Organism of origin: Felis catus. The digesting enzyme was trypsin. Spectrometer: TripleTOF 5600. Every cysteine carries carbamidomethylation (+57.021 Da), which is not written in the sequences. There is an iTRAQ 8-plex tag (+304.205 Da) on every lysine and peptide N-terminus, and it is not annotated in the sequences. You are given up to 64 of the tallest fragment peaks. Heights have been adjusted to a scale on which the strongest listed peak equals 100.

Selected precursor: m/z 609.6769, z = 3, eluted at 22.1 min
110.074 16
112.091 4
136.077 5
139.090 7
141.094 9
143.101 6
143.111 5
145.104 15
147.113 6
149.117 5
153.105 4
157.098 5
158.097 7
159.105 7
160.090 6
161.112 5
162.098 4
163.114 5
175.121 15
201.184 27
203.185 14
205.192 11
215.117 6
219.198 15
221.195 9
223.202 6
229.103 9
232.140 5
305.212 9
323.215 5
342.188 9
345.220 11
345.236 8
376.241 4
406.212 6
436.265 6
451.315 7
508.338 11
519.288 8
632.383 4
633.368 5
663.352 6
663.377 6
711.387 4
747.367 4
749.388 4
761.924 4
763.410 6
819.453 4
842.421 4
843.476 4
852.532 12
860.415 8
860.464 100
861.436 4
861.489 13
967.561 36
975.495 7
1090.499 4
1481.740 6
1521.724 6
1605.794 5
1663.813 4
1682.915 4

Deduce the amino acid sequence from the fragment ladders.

Precursor (3+) at m/z 609.6769: neutral mass 1826.009 Da.

We read the y series from the C-terminus, starting from water plus a proton (19.018):
y1 175.121: +156.103 = R
y2 232.140: +57.019 = G
y4 406.212: +174.072 = possibly S + S
y5 519.288: +113.076 = L/I
y6 632.383: +113.095 = L/I
y7 763.410: +131.027 = M
y8 860.464: +97.054 = P
y9 975.495: +115.031 = D
Beyond the last y ion, up to the whole peptide (MH+): 851.52 = tentatively D + K(+304.21), after taking off the terminal +304.21, order unknown

b ions, from the N-terminus, starting at a proton (1.007):
b2 852.532: +851.525 = tentatively D + K(+304.21), after taking off the terminal +304.21, order unknown
b3 967.561: +115.029 = D

Partial sequence: [851.525]DPMLL[174.072]GR. Mass does not tell L from I, so L stands for either.

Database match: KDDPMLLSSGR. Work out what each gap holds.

851.525: [+304.2054]-K[+304.2054]D, 851.533 by calculation
174.072: SS, 174.064 by calculation
Its calculated mass is 1826.018 Da, and the precursor gives 1826.009.

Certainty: 99%
Fragment ions: y8 (860.46), b3 (967.56), y1 (175.12), b2 (852.53), intact tag (305.21), y5 (519.29), y9 (975.50), y2-NH3 (215.12), y4 (406.21), y3(2+) (160.09), y7 (763.41), y2 (232.14), y10 (1090.50), y6 (632.38)